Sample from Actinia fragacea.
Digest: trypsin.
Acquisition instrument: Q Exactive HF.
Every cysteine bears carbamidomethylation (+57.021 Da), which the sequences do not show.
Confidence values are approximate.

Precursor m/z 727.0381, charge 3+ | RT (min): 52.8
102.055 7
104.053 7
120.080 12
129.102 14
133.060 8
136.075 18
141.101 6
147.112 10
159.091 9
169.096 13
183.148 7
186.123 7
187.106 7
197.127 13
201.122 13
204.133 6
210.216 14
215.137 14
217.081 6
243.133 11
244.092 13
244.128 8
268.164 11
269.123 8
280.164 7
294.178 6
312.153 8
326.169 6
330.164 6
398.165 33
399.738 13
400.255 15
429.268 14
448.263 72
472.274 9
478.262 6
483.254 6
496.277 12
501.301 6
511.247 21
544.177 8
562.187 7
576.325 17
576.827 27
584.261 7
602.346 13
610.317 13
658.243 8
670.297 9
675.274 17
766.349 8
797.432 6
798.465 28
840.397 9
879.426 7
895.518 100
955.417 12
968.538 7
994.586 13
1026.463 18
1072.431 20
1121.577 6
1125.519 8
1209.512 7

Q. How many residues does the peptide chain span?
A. Its length is 21 residues.

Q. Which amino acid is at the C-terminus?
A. Lysine, i.e. K.

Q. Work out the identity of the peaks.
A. 895.52: y9 | 448.26: y9^2 | 398.17: int PGNE | 798.47: y8 | 511.25: int PGNEI | 1072.43: b10 | 675.27: b6 | 400.26: y4 | 215.14: int EI-CO | 129.10: y1-H2O | 244.09: int NE | 602.35: y6 | 399.74: y8^2 | 994.59: y10 | 197.13: int VP | 610.32: int PGNEIV | 201.12: int VT | 496.28: int PPVTT | 268.16: int IPG | 243.13: int EI | 147.11: y1 | 658.24: b6-NH3 | 269.12: int PGN | 544.18: b5-H2O | 562.19: b5 | 187.11: y2-NH3 | 102.06: a1 | 186.12: y2-H2O | 501.30: y5 | 204.13: y2 | 217.08: b2 | 294.18: int VPP

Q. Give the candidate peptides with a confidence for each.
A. ESANCIPGNEIVPPVTTPVGK 99%
Likely interfering peptide: DLTVADAVTACYR [z=2] - 330.16: b3 | 670.30: y5 | 840.40: y7 | 1026.46: y9